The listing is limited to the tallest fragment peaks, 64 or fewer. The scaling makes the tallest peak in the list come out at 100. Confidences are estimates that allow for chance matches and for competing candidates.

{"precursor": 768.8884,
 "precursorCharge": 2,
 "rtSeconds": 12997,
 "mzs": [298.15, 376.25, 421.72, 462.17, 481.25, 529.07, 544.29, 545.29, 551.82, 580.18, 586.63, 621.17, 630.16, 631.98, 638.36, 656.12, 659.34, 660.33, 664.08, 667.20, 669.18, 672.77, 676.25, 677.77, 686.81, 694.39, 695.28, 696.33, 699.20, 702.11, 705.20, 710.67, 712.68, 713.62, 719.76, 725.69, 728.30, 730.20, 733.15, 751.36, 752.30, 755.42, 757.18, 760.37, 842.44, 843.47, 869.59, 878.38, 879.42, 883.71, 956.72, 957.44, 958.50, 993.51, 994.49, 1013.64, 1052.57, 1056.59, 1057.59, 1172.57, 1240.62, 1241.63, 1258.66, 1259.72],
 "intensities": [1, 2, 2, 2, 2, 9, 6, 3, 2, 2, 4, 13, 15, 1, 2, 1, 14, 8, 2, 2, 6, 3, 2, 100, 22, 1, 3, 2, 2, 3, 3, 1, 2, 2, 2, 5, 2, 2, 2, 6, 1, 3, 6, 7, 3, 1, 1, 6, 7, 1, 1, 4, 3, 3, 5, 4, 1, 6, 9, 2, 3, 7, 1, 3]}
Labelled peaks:
  878.38 y8
  993.51 y9 +D
  544.29 b3 +[+229.1629]-SNL
  659.34 b4 +D
  957.44 b7 +PSN
  1056.59 b8 +V
  676.25 y6-H2O
  1240.62 b10-H2O
  1241.63 b10-NH3
  958.50 b7 iso1
Possible identities:
* [+229.1629]-SNLDPSNVDSLF (prob. 0.99)
PTMs: a TMT 6/10/11-plex tag on the N-terminus | Calculated monoisotopic mass: 1535.7670 Da | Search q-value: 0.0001 | Protein match: Dolichyl-diphosphooligosaccharide--protein glycosyltransferase subunit 2 (Rpn2, P25235) | Protein positions: 77-88 | Specificity: one end was not made by the enzyme | Residues whose order the peaks leave open: S1-L3, P5-N7, D9-F12

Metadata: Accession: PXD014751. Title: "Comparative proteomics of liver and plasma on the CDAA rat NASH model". This sample is of Rattus norvegicus origin. The sample: strain: Han Wistar (RjHan:WI); time: 12 weeks on diet; diet: CDAA and CSAA animals mixed in one TMT plex. Proteolysis: trypsin. The spectra come from Orbitrap Fusion Lumos, and fragmentation was by CID. Expect fragment mass errors of up to 0.5 m/z.